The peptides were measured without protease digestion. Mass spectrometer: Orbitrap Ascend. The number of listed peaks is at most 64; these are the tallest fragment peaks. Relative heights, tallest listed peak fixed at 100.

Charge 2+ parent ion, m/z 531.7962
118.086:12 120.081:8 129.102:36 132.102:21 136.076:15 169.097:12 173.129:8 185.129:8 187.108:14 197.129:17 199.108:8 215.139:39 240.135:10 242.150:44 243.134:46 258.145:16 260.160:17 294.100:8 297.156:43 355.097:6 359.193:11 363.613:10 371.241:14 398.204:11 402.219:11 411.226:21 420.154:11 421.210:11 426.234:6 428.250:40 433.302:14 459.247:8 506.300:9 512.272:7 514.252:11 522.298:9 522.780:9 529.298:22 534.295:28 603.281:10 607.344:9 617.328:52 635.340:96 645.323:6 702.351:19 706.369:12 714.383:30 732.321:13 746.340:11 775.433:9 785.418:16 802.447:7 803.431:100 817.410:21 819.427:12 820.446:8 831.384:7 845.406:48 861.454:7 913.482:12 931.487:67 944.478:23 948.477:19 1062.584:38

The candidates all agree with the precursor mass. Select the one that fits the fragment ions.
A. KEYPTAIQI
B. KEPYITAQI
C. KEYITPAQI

Option C, KEYITPAQI.

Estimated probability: 99%
What each peak is:
ion	m/z
y1	132.102
y2	260.160
y4	428.250
y5	529.298
b2	258.145
b3	421.210
b4	534.295
b5	635.340
b7	803.431
b7²⁺	402.219
b8	931.487
y2-H2O	242.150
y2-NH3	243.134
y4-NH3	411.226
y5-NH3	512.272
b2-H2O	240.135
b5-H2O	617.328
b6-H2O	714.383
b7-H2O	785.418
b8-H2O	913.482
a4	506.300
a5	607.344
a7	775.433
parent	1062.584
PA internal	169.097
IT-H2O internal	197.129
TP internal	199.108
IT internal	215.139
PAQ internal	297.156
TPAQ internal	398.204
imm. Y	136.076
Probable second peptide in the scan: IEDEKMVVV, charge 2, m/z 531.28; its peaks: y1 118.086, b6 746.340, y7 819.427, b7 845.406, b8 944.478, y8 948.477